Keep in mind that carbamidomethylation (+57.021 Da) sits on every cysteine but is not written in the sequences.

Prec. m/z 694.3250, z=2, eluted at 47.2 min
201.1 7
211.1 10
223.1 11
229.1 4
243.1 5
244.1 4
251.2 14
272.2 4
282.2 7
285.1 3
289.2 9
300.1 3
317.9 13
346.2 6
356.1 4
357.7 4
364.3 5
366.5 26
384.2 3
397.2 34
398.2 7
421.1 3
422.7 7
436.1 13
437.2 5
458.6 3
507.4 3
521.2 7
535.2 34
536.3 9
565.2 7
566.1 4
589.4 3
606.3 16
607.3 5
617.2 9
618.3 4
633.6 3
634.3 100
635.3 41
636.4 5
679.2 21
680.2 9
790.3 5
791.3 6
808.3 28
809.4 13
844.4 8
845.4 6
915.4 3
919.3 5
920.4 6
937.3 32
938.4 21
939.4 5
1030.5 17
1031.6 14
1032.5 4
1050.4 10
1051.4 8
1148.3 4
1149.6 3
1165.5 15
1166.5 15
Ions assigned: b2 243.1; y9 1030.5
Assignment: NKDNEEDGEIPK
How sure: 0.90
Lower-ranked matches: -
Modifications: none
Error: +6.6 ppm
Share of listed intensity explained: 3%
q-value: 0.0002
Measured neutral mass: 1386.635 Da

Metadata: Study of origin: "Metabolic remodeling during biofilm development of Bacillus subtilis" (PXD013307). The material is from Bacillus subtilis subsp. subtilis NCIB 3610 = ATCC 6051 = DSM 10. Sample conditions: strain: NCIB 3610; material: pellicle biofilm cells; time: 32 h. Proteolysis: trypsin. Fragmentation = HCD. Fragment tolerance: 0.5 m/z.